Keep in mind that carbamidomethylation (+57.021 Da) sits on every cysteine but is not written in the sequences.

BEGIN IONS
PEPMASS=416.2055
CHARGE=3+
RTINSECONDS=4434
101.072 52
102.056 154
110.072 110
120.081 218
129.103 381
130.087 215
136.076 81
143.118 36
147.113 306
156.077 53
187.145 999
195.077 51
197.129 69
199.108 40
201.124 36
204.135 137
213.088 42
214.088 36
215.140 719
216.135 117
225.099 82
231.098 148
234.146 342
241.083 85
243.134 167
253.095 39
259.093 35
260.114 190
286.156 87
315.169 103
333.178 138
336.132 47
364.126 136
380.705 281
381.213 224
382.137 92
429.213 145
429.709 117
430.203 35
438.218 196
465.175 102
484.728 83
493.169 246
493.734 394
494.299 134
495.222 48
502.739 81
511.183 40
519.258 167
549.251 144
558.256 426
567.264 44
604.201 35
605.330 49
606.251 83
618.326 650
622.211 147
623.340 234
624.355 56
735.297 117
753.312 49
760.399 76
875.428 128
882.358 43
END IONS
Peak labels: 147.113 = y1 +K, 234.146 = y2 +S, 381.213 = y3 +F, 494.299 = y4 +L, 623.340 = y5 +E, 760.399 = y6 +H, 380.705 = y6 2+, 875.428 = y7 +N[+0.9840], 438.218 = y7 2+, 502.739 = y8 2+ +E, 567.264 = y9 2+ +E, 243.134 = b2 +LE, 753.312 = b6, 129.103 = y1-H2O, 130.087 = y1-NH3, 216.135 = y2-H2O, 605.330 = y5-H2O, 429.213 = y7-H2O 2+, 429.709 = y7-NH3 2+, 493.734 = y8-H2O 2+, 558.256 = y9-H2O 2+, 606.251 = b5-H2O, 735.297 = b6-H2O, 215.140 = a2, 225.099 = internal-N[+0.9840]H-CO, 231.098 = internal-EE-CO, 241.083 = internal-EE-H2O, 253.095 = internal-N[+0.9840]H, 259.093 = internal-EE, 364.126 = internal-EN[+0.9840]H-H2O, 382.137 = internal-EN[+0.9840]H, 495.222 = internal-N[+0.9840]HEL, 511.183 = internal-EEN[+0.9840]H, 102.056 = Imm-E, 110.072 = Imm-H, 120.081 = Imm-F
Top hit: LEEN[+0.9840]HELFSK
Est. probability: 0.99
Chemical formula: C55H83N13O20; Error: +5.6 ppm; Bonds covered: 9 of 9; Protein's organism: Homo sapiens; Observed mass: 1245.595 Da; Order taken from the database: none

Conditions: The sample is from Homo sapiens. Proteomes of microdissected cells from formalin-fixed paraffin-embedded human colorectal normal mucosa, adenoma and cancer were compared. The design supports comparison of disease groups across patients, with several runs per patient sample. Recorded for this sample: material: colorectal tissue, microdissected cells (FFPE); clinical group: adenoma. Digestion was done with trypsin. The experiment used HCD for fragmentation.